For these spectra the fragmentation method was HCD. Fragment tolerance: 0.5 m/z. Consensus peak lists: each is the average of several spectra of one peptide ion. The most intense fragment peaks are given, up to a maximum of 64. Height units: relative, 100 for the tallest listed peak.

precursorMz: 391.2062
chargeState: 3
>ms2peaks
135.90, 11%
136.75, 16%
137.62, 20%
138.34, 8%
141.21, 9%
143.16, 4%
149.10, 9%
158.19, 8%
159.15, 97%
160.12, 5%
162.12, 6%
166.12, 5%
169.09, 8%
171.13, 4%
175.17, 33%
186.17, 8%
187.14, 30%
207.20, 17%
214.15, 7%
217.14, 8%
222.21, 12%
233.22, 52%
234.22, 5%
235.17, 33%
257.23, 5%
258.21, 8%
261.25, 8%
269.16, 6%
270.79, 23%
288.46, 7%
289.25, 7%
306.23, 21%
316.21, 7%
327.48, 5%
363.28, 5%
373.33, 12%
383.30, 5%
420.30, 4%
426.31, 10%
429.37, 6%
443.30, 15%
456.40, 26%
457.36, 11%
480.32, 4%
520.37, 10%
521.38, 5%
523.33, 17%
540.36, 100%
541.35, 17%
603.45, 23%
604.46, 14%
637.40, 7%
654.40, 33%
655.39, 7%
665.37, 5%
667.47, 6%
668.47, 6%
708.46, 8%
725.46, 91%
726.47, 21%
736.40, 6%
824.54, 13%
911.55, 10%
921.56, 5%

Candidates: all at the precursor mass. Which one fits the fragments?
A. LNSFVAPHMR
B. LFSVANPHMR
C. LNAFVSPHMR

Best fit: B
b and y ions that find a matching peak: 7 for A, 14 for B and 8 for C.

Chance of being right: 99%
Peak assignments: 158.19 y1-NH3, 175.17 y1, 222.21 y3^2, 233.22 a2, 261.25 b2, 270.79 y4^2, 306.23 y2, 363.28 y6^2, 426.31 y3-NH3, 429.37 b4-H2O, 443.30 y3, 456.40 y8^2, 523.33 y4-NH3, 540.36 y4, 541.35 y4 isotope, 637.40 y5-NH3, 654.40 y5, 655.39 y5 isotope, 725.46 y6, 726.47 y6 isotope, 824.54 y7, 911.55 y8